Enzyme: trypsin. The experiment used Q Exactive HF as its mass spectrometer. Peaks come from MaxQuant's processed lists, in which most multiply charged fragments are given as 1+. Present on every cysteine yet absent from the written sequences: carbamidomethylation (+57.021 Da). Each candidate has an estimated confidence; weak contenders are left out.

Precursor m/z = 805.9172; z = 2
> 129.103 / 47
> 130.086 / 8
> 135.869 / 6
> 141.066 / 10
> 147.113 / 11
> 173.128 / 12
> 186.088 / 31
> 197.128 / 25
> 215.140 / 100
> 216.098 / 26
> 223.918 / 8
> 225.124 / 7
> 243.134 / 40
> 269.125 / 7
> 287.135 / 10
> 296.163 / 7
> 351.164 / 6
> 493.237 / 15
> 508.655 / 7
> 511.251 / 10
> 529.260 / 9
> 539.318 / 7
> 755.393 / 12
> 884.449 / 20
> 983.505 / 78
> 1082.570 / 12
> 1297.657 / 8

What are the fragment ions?
215.14 = a2, 983.51 = y8, 129.10 = y1-H2O, 243.13 = b2, 186.09 = int. AN, 216.10 = int. NT, 1082.57 = y9, 755.39 = y6, 147.11 = y1, 287.14 = int. ANT, 511.25 = b5-H2O, 529.26 = b5, 1297.66 = y11, 130.09 = y1-NH3, 539.32 = y4, 296.16 = b3-H2O, 269.13 = int. ANT-H2O, 225.12 = b2-H2O

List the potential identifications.
ELANTVVESETYKK
Certainty: 0.99

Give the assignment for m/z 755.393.
m/z 755.393, ion y6, the last 6 residues (SETYKK), charge 1+.

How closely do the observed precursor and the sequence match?
The mass error is 0.0 ppm, as the calculated m/z is 805.9172.

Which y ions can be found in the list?
y1, y4, y6, y8, y9 and y11.